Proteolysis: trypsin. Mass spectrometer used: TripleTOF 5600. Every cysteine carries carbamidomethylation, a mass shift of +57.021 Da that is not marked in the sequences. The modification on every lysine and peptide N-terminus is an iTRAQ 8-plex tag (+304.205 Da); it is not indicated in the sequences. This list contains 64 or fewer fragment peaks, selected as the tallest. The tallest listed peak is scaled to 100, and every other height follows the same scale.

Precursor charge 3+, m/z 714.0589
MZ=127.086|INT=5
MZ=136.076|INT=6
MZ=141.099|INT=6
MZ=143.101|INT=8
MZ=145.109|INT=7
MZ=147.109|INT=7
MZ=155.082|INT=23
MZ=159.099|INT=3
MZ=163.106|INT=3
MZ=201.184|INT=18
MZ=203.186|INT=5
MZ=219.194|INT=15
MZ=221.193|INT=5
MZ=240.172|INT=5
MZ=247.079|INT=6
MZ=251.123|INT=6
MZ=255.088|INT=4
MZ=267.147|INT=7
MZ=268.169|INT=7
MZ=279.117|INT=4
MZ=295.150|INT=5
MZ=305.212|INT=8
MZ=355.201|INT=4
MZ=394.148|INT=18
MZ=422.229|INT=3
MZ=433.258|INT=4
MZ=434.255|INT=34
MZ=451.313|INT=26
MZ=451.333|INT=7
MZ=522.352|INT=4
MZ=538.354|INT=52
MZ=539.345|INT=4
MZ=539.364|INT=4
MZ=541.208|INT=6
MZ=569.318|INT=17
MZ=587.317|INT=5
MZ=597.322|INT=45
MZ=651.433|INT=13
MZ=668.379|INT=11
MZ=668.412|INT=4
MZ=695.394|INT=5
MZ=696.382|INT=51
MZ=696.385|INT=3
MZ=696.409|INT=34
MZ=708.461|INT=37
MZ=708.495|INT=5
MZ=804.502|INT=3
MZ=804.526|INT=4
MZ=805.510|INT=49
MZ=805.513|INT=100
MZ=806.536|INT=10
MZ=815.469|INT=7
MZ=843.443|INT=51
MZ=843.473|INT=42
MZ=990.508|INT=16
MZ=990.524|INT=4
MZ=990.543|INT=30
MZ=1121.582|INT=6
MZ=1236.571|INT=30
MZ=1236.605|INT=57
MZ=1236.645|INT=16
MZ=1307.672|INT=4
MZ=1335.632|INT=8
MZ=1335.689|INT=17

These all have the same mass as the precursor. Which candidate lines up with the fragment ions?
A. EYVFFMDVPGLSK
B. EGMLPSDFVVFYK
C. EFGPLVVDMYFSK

Candidate A: EYVFFMDVPGLSK. The b and y ion matches total 12 for A, 2 for B and 4 for C.

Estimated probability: 99%
Peak identities:
y1: 451.313
y2: 538.354
y3: 651.433
y4: 708.461
y5: 805.510
b1: 434.255
b2: 597.322
b3: 696.385
b4: 843.443
b5: 990.524
b6: 1121.582
b7: 1236.605
a2: 569.318
a3: 668.379
PG-CO internal: 127.086
PG internal: 155.082
FM-CO internal: 251.123
FM internal: 279.117
FFMD internal: 541.208
Imm-Y: 136.076
tag ion: 305.212